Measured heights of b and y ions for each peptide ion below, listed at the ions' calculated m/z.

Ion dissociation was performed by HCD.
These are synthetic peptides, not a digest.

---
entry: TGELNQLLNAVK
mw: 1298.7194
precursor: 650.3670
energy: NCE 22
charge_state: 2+
mz: [147.113, 159.076, 246.181, 288.119, 317.218, 393.248, 401.203, 431.261, 450.269, 506.811, 515.246, 544.345, 571.332, 599.843, 643.305, 657.429, 756.389, 785.488, 869.473, 899.531, 983.516, 1012.615, 1054.553, 1141.658, 1153.621, 1198.679]
y: [65.09, 26.03, 27.78, 100.00, 30.10, 0.46, 51.56, 73.54, 2.90, 15.82, 21.34, 59.33, 23.99, 12.20, 16.97, 55.32, 15.43, 34.67, 14.47, 75.59, 4.23, 34.91, 8.75, 4.81, 16.03, 1.80]
ion: ["y1", "b2", "y2", "b3", "y3", "y7^2+", "b4", "y4", "y8^2+", "y9^2+", "b5", "y5", "y10^2+", "y11^2+", "b6", "y6", "b7", "y7", "b8", "y8", "b9", "y9", "b10", "y10", "b11", "y11"]

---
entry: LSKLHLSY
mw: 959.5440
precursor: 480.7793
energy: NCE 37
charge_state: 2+
mz: [182.081, 201.123, 269.113, 290.184, 329.218, 346.726, 380.721, 382.197, 390.242, 424.237, 442.302, 519.256, 579.361, 632.340, 692.445, 760.435, 847.467]
y: [82.81, 34.20, 64.06, 7.75, 10.77, 5.28, 3.82, 5.13, 4.67, 4.26, 12.37, 36.65, 100.00, 17.25, 7.82, 20.23, 41.55]
ion: ["y1", "b2", "y2", "b5^2+", "b3", "b6^2+", "y6^2+", "y3", "b7^2+", "y7^2+", "b4", "y4", "b5", "y5", "b6", "y6", "y7"]

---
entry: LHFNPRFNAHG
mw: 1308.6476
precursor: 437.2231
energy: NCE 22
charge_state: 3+
mz: [213.098, 251.150, 284.135, 383.211, 398.219, 399.704, 456.725, 512.262, 513.767, 530.260, 545.247, 549.286, 598.789, 798.401, 912.443]
y: [2.85, 26.37, 0.37, 0.34, 1.98, 3.22, 5.65, 0.92, 1.66, 100.00, 0.93, 18.43, 20.53, 1.74, 0.36]
ion: ["y2", "b2", "y3", "b6^2+", "b3", "y7^2+", "y8^2+", "b4", "b8^2+", "y9^2+", "y5", "b9^2+", "y10^2+", "y7", "y8"]